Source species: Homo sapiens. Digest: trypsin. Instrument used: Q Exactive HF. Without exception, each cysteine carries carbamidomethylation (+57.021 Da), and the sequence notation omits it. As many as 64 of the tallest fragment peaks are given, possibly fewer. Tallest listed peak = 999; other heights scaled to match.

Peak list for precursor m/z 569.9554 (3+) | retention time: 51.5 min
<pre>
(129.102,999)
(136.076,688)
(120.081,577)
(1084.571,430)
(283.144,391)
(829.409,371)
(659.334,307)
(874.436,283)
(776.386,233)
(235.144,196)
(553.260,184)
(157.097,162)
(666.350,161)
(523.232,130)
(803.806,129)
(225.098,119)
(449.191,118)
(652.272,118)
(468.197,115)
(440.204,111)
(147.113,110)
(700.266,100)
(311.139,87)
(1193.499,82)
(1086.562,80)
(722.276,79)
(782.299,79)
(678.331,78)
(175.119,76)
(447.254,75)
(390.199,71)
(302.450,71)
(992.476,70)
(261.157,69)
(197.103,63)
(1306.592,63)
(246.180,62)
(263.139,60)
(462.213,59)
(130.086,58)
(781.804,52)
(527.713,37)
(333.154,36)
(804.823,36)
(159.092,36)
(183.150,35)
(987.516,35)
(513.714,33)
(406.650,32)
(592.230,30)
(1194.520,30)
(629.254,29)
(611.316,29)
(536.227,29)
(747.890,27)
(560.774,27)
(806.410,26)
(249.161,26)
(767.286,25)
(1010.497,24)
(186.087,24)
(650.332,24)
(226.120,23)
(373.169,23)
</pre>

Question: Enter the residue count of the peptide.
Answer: 15 residues in total.

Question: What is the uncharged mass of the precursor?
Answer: Neutral mass: 1706.844 Da; formula: (m/z − 1.00728) × 3.

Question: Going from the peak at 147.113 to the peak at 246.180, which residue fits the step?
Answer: A difference of 99.067 is observed; it matches valine (V), residue mass 99.068.

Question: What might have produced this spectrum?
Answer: GVGWSHPLPQ[Deamidated]CEIVK - 95%

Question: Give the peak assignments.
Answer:
m/z 147.113: y1+
m/z 246.180: y2+
m/z 874.436: y7+
m/z 987.516: y8+
m/z 1084.571: y9+
m/z 611.316: y10++
m/z 776.386: y13++
m/z 157.097: b2+
m/z 130.086: y1-NH3+
m/z 129.102: a2+
m/z 468.197: internal GWSH
m/z 159.092: imm W

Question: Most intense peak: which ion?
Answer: m/z 129.102, ion a2+, the first 2 residues (GV), charge 1+, minus CO.

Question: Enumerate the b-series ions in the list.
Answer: b2.